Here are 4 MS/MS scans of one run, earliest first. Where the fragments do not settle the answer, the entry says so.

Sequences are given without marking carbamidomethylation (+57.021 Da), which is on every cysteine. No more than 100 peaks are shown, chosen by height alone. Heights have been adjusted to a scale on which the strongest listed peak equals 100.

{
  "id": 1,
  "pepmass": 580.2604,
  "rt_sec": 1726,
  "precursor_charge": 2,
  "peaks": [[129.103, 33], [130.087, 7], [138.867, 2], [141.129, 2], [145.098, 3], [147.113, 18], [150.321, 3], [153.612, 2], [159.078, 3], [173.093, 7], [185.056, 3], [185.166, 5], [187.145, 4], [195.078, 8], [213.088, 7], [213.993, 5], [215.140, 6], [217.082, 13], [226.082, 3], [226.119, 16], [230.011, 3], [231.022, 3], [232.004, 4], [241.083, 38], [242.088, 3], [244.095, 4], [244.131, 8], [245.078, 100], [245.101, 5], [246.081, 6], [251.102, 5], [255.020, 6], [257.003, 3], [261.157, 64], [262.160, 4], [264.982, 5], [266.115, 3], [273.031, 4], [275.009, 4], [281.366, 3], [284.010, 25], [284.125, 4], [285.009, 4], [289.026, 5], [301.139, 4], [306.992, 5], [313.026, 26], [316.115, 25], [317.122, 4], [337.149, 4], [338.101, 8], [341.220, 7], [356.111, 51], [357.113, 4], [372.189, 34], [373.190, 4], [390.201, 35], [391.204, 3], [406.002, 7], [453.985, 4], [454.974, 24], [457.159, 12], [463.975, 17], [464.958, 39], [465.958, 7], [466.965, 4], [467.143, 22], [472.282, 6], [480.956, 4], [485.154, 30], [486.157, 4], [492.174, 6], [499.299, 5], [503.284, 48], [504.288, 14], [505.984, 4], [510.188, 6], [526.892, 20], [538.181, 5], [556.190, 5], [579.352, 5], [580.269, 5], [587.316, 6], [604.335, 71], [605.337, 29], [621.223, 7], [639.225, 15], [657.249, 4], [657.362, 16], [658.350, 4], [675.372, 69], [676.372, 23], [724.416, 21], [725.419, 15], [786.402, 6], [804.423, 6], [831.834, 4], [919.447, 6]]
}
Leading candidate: (-17.03)-QEDEATLENK (prob. 99%)
Theoretical neutral mass: 1158.5041 Da
Explained peaks:
m/z 129.10: y1-H2O+
m/z 130.09: y1-NH3+
m/z 145.10: internal-AT-CO
m/z 147.11: y1+
m/z 173.09: internal-AT
m/z 187.15: internal-TL-CO
m/z 213.09: a2+
m/z 215.14: internal-TL
m/z 217.08: internal-ED-CO
m/z 226.08: internal-EN-H2O
m/z 241.08: b2+
m/z 242.09: b2+ M+1
m/z 244.10: internal-EN
m/z 244.13: y2-NH3+
m/z 245.08: internal-ED
m/z 246.08: internal-ED M+1
m/z 261.16: y2+
m/z 262.16: y2+ M+1
m/z 316.12: internal-DEA
m/z 317.12: internal-DEA M+1
m/z 338.10: b3-H2O+
m/z 356.11: b3+
m/z 357.11: b3+ M+1
m/z 372.19: y3-H2O+
m/z 373.19: y3-H2O+ M+1
m/z 390.20: y3+
m/z 391.20: y3+ M+1
m/z 457.16: a4+
m/z 467.14: b4-H2O+
m/z 485.15: b4+
m/z 486.16: b4+ M+1
m/z 503.28: y4+
m/z 504.29: y4+ M+1
m/z 538.18: b5-H2O+
m/z 556.19: b5+
m/z 604.34: y5+
m/z 605.34: y5+ M+1
m/z 639.23: b6-H2O+
m/z 657.36: y6-H2O+
m/z 658.35: y6-NH3+
m/z 675.37: y6+
m/z 676.37: y6+ M+1
m/z 786.40: y7-H2O+
m/z 804.42: y7+
m/z 919.45: y8+

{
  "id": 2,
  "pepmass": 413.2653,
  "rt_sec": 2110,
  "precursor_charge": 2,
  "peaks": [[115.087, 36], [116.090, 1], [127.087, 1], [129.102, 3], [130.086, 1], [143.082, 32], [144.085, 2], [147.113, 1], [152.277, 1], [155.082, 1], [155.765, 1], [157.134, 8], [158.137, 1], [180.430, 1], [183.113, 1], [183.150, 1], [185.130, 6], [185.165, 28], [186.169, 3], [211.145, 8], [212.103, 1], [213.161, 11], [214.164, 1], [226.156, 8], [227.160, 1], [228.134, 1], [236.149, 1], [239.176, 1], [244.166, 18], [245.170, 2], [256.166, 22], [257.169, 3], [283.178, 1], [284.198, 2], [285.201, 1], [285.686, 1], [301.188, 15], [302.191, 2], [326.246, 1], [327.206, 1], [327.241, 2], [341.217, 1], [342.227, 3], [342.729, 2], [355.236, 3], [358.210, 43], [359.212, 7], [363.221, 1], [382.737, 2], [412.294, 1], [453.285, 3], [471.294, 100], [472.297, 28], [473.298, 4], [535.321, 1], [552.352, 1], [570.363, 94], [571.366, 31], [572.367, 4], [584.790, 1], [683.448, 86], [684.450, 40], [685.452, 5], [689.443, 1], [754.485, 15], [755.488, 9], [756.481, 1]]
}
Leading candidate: AALVLGGPK (prob. 99%)
Theoretical neutral mass: 824.5120 Da
Explained peaks:
m/z 115.09: a2+
m/z 116.09: a2+ M+1
m/z 127.09: internal-GP-CO
m/z 129.10: y1-H2O+
m/z 130.09: y1-NH3+
m/z 143.08: b2+
m/z 144.09: b2+ M+1
m/z 147.11: y1+
m/z 155.08: internal-GP
m/z 157.13: internal-AL-CO
m/z 158.14: internal-AL-CO M+1
m/z 185.13: internal-AL
m/z 185.17: internal-LV-CO
m/z 186.17: internal-LV-CO M+1
m/z 212.10: internal-GGP
m/z 213.16: internal-LV
m/z 214.16: internal-LV M+1
m/z 226.16: y2-H2O+
m/z 227.16: y2-H2O+ M+1
m/z 228.13: internal-LGG
m/z 236.15: y5++
m/z 244.17: y2+
m/z 245.17: y2+ M+1
m/z 256.17: b3+
m/z 257.17: b3+ M+1
m/z 283.18: y3-H2O+
m/z 284.20: internal-ALV
m/z 285.20: internal-ALV M+1
m/z 285.69: y6++
m/z 301.19: y3+
m/z 302.19: y3+ M+1
m/z 326.25: internal-LVL
m/z 327.21: internal-VLGG
m/z 327.24: a4+
m/z 342.23: y7++
m/z 342.73: y7++ M+1
m/z 355.24: b4+
m/z 358.21: y4+
m/z 359.21: y4+ M+1
m/z 471.29: y5+
m/z 472.30: y5+ M+1
m/z 473.30: y5+ M+2
m/z 570.36: y6+
m/z 571.37: y6+ M+1
m/z 572.37: y6+ M+2
m/z 683.45: y7+
m/z 684.45: y7+ M+1
m/z 685.45: y7+ M+2
m/z 754.49: y8+
m/z 755.49: y8+ M+1

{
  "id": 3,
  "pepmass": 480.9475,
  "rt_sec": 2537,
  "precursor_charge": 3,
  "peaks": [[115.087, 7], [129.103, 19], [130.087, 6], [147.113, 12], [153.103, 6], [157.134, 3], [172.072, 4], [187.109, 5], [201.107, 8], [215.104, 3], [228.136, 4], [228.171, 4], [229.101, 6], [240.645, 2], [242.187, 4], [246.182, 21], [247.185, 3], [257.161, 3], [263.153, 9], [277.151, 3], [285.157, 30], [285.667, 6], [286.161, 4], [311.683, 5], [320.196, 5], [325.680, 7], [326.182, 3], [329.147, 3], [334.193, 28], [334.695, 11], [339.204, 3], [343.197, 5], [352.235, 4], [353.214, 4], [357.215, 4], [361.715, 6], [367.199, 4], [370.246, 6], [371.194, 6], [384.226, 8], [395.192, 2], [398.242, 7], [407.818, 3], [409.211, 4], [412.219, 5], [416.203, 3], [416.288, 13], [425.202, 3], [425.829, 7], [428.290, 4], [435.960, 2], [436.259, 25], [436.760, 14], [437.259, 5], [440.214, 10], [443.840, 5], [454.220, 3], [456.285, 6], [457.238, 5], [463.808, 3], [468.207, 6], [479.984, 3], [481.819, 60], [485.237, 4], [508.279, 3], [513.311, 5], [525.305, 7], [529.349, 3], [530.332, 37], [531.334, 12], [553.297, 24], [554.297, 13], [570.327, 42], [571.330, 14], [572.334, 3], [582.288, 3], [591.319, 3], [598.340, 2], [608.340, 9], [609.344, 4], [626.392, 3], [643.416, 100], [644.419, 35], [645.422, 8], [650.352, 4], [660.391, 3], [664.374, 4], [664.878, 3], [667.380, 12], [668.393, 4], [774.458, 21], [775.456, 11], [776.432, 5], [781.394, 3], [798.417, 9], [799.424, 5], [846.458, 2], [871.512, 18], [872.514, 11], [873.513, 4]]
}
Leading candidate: IKDVNPMINGIVK (prob. 99%)
Theoretical neutral mass: 1439.8170 Da
Explained peaks:
m/z 129.10: y1-H2O+
m/z 130.09: y1-NH3+
m/z 147.11: y1+
m/z 172.07: internal-NG
m/z 187.11: internal-DV-CO
m/z 201.11: internal-PM-CO
m/z 215.10: internal-DV
m/z 228.14: internal-IN
m/z 228.17: y2-H2O+
m/z 229.10: internal-PM
m/z 242.19: b2+
m/z 246.18: y2+
m/z 247.19: y2+ M+1
m/z 277.15: b5-NH3++
m/z 285.16: internal-ING
m/z 285.67: b5++
m/z 286.16: internal-ING M+1
m/z 325.68: b6-NH3++
m/z 326.18: b6-NH3++ M+1
m/z 329.15: internal-DVN
m/z 334.19: b6++
m/z 334.70: b6++ M+1
m/z 339.20: b3-H2O+
m/z 343.20: internal-KDV
m/z 357.22: b3+
m/z 384.23: internal-NGIV
m/z 398.24: internal-INGI
m/z 416.29: y4+
m/z 428.29: a4+
m/z 436.26: y8++
m/z 436.76: y8++ M+1
m/z 437.26: y8++ M+2
m/z 456.29: b4+
m/z 530.33: y5+
m/z 531.33: y5+ M+1
m/z 553.30: b5-NH3+
m/z 554.30: b5-NH3+ M+1
m/z 570.33: b5+
m/z 571.33: b5+ M+1
m/z 572.33: b5+ M+2
m/z 591.32: y11-H2O++
m/z 626.39: y6-NH3+
m/z 643.42: y6+
m/z 644.42: y6+ M+1
m/z 645.42: y6+ M+2
m/z 650.35: b6-NH3+
m/z 664.37: y12++
m/z 664.88: y12++ M+1
m/z 667.38: b6+
m/z 774.46: y7+
m/z 775.46: y7+ M+1
m/z 781.39: b7-NH3+
m/z 798.42: b7+
m/z 799.42: b7+ M+1
m/z 871.51: y8+
m/z 872.51: y8+ M+1
m/z 873.51: y8+ M+2

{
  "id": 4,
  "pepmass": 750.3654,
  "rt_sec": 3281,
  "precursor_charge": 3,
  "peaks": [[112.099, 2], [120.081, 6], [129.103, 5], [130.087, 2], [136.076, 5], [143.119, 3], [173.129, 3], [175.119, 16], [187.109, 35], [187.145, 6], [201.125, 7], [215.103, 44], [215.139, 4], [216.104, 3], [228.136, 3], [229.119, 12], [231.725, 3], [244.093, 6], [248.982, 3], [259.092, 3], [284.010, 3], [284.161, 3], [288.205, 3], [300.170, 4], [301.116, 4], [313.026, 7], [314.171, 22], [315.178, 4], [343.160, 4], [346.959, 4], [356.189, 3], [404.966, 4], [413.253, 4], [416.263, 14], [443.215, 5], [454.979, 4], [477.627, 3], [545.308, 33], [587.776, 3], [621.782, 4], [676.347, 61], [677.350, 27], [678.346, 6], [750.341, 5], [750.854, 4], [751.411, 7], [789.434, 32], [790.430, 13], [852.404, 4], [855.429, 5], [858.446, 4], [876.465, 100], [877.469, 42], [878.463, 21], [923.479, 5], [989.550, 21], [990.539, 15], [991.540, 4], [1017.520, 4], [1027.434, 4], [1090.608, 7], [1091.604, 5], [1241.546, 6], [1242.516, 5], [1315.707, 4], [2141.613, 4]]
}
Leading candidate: DVVENGETADQTLSLMEQLR with an M+1 precursor (prob. 80%); else DVVEN(+0.98)GETADQTLSLMEQLR (prob. 5%)
A deamidated peptide is hard to tell from a heavier isotope of the unmodified one.
Explained peaks, taking the likeliest candidate:
m/z 173.13: internal-LS-CO
m/z 175.12: y1+
m/z 187.11: a2+
m/z 187.15: internal-TL-CO
m/z 201.13: internal-LS
m/z 215.10: b2+
m/z 215.14: internal-TL
m/z 216.10: b2+ M+1
m/z 229.12: internal-VE
m/z 244.09: internal-EN
m/z 288.21: y2+
m/z 301.12: internal-ENG
m/z 314.17: b3+
m/z 315.18: b3+ M+1
m/z 343.16: internal-VEN
m/z 416.26: y3+
m/z 443.22: b4+
m/z 545.31: y4+
m/z 676.35: y5+
m/z 677.35: y5+ M+1
m/z 789.43: y6+
m/z 790.43: y6+ M+1
m/z 858.45: y7-H2O+
m/z 876.47: y7+
m/z 877.47: y7+ M+1
m/z 989.55: y8+
m/z 1242.52: b12-NH3+

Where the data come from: The sample is from Homo sapiens. Cleavage enzyme: trypsin. Note that fragmentation was by HCD.